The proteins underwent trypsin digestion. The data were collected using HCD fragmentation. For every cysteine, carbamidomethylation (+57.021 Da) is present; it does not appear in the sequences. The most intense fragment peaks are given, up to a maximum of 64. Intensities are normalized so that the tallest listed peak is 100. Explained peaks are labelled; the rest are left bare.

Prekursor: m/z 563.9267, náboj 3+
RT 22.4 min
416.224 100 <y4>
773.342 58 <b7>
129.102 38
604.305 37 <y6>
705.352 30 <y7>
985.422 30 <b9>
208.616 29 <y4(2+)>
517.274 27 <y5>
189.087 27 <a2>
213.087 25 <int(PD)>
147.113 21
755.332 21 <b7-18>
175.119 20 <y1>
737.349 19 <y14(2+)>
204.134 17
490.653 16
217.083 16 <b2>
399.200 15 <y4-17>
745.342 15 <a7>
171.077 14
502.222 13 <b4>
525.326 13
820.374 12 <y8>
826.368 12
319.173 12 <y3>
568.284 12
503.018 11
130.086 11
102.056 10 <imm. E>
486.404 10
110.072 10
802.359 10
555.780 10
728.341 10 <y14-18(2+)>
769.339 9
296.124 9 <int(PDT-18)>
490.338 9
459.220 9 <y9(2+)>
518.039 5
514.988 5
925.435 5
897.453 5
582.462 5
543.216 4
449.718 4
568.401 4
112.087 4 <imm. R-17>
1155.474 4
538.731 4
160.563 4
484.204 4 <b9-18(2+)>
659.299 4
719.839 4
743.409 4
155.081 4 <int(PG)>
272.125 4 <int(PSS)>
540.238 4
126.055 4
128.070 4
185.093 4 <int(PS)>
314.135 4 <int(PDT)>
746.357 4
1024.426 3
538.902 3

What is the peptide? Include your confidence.
SEERPSSPDTSTPGSR
Assignment confidence: firm, 99%

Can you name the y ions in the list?
y1, y3, y4, y5, y6, y7, y8, y9 and y14.

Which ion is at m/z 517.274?
m/z 517.274 is identified as y5, representing the last 5 residues (TPGSR), charge 1+.

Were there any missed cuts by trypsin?
No missed cleavages.